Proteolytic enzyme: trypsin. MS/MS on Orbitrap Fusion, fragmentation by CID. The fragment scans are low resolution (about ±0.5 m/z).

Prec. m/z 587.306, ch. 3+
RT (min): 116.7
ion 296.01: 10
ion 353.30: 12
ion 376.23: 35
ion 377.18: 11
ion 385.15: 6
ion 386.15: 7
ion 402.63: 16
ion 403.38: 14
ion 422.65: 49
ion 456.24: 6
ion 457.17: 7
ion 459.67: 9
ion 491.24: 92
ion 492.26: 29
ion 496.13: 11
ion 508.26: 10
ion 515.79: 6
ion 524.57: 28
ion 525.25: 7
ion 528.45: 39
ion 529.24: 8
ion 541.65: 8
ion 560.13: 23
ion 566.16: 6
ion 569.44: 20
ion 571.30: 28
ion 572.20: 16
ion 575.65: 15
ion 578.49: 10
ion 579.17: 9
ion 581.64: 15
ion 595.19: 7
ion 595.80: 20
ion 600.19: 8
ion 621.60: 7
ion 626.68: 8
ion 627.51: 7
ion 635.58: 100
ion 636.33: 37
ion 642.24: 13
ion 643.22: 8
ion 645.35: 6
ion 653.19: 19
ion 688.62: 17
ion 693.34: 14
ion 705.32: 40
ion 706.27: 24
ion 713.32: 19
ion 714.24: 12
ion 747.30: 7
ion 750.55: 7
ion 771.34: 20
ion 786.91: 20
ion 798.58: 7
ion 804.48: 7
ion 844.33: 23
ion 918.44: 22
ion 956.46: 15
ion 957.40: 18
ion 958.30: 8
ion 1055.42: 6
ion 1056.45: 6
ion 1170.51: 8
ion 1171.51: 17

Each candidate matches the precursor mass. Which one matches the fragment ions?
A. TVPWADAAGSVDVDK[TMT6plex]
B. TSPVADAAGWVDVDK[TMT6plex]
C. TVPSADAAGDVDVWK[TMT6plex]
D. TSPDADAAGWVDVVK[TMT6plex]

B. Match counts for b and y ions: 10 for A, 22 for B, 12 for C and 3 for D.

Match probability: 99%
Interpreted peaks:
353.30	y4++
376.23	y1
377.18	y1 iso1
385.15	b4
456.24	b5
491.24	y2
492.26	y2 iso1
524.57	y7++
528.45	b11++
560.13	y8++
571.30	b6
581.64	p-H2O+++
595.80	y9++
635.58	b13++
642.24	b7
653.19	y10++
688.62	y11++
705.32	y4
713.32	b8
786.91	y13++
804.48	y5
956.46	b10
1055.42	b11
1170.51	b12